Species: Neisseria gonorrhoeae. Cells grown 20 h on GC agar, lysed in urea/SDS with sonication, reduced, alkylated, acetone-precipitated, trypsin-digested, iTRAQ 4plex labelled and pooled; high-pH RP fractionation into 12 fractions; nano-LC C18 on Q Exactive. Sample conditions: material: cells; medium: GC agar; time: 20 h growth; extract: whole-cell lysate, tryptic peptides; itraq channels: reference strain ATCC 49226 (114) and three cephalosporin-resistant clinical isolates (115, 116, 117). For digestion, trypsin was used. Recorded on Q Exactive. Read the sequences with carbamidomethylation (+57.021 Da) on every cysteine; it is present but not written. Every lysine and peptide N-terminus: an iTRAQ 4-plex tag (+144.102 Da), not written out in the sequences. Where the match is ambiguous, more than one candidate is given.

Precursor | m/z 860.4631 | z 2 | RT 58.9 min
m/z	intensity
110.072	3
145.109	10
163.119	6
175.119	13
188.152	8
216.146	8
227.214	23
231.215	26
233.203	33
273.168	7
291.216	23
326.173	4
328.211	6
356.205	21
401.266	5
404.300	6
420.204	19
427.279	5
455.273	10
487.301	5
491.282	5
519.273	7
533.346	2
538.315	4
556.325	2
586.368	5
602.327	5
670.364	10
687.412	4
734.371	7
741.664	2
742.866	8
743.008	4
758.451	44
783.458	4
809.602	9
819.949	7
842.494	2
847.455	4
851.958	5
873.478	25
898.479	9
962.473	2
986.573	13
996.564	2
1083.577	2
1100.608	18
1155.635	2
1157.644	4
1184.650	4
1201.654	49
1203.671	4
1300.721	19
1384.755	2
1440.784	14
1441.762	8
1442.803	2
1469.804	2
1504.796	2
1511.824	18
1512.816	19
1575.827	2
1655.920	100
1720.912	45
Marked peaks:
mz,ion
145.11,cleaved tag
175.12,y1+
188.15,a1+
216.15,b1+
273.17,b2+
356.21,b3-CH4SO+
420.20,b3+
455.27,b4-CH4SO+
487.30,y4+
519.27,b4+
556.33,b5-CH4SO+
586.37,y5+
670.36,b6-CH4SO+
687.41,y6+
734.37,b6+
758.45,y7+
847.46,b7+
851.96,precursor-NH3++
873.48,y8+
898.48,b8-CH4SO+
962.47,b8+
986.57,y9+
1083.58,y10-NH3+
1100.61,y10+
1201.65,y11+
1300.72,y12+
1440.78,y14-CH4SO+
1504.80,y14+
Proposed peptides:
1. AGM[+15.9949]VTNIDATVQAIR, 99%
Modified residues: oxidation on M3 | Explained intensity: 46% | Backbone bonds with an ion: 12 of 14